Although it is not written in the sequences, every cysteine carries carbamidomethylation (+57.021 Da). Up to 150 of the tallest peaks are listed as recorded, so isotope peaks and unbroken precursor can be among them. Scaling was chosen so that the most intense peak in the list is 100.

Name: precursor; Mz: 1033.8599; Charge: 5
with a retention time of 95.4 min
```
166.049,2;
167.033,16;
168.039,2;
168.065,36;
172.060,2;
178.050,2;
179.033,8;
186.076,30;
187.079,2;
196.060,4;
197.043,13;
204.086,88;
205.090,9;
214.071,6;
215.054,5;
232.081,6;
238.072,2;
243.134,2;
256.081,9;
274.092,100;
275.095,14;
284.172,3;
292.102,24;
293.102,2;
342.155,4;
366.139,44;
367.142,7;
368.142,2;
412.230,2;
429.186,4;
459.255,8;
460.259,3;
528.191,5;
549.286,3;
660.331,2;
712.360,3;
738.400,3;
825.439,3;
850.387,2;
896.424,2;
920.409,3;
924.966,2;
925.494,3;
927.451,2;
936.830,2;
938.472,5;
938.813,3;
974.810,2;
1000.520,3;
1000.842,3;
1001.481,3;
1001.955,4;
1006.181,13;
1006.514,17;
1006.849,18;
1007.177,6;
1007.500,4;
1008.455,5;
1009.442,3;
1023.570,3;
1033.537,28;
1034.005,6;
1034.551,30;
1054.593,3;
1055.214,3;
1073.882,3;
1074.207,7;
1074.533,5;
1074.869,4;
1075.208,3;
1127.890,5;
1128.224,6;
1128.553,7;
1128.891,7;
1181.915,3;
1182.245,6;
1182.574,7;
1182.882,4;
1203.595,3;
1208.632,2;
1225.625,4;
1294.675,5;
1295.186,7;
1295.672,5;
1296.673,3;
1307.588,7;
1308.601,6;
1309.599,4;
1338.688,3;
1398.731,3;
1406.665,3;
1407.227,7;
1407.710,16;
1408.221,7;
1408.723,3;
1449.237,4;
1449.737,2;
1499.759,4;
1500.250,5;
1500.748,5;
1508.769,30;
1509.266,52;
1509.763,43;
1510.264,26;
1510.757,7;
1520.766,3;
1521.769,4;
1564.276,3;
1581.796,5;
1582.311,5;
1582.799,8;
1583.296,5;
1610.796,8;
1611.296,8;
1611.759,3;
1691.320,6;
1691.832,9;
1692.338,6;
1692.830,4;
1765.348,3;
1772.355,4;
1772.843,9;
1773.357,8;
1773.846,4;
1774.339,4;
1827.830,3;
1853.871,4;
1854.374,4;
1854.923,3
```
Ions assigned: HexNAc-2H2O 168.065, HexNAc-H2O 186.076, HexNAc-H2O M+1 187.079, HexNAc 204.086, HexNAc M+1 205.090, NeuAc-H2O 274.092, NeuAc-H2O M+1 275.095, y2 284.172, NeuAc 292.102, b3 342.155, HexHexNAc 366.139, HexHexNAc M+1 367.142, HexHexNAc M+2 368.142, y3 412.230, b4 429.186, Hex2HexNAc 528.191, y4 549.286, y5 712.360, b7 738.400, y6 825.439, y17^2 924.966, Y0^3 938.472, Y0^3 M+1 938.813, Y1^3 1006.181, Y1^3 M+1 1006.514, Y1^3 M+2 1006.849, Y1^3 M+3 1007.177, y8 1023.570, Y2^3 1073.882, Y3^3 1127.890, Y3^3 M+1 1128.224, Y3^3 M+2 1128.553, Y3^3 M+3 1128.891, Y4^3 1181.915, Y4^3 M+1 1182.245, Y4^3 M+2 1182.574, y10 1225.625, Y0^2 1407.227, b15-18 1499.759, Y1^2 1508.769, Y1^2 M+1 1509.266, Y1^2 M+2 1509.763, Y1^2 M+3 1510.264, y13 1520.766, y13 M+1 1521.769, Y1+Fuc^2 1581.796, Y1+Fuc^2 M+1 1582.311, Y3^2 1691.320, Y3^2 M+1 1691.832, Y3^2 M+2 1692.338, Y3^2 M+3 1692.830, Y4^2 1772.355, b18-18 1772.843, b18-18 M+1 1773.846
Likeliest peptide: FGHSPLVN(HexNAc4Hex5Fuc1NeuAc2)LTGGLSHASDVVLYHQHK isolated at M+1 [90%]
Chemical formula: C217H339N43O101; Matched intensity: 65%; Bonds covered: 12 of 25; Protein: Prolow-density lipoprotein receptor-related protein 1 (LRP1, Q07954); Residues: 4118-4143; Protein's organism: Homo sapiens; Precursor neutral mass: 5164.263 Da (M+1 peak); Residues whose order the peaks leave open: F1-H3, P5-V7, N8-L9, T10-L13, S14-A16, S17-D18, H25-K26

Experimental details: Material from Homo sapiens was analysed. enzyme=trypsin. MS used: Orbitrap Fusion Lumos.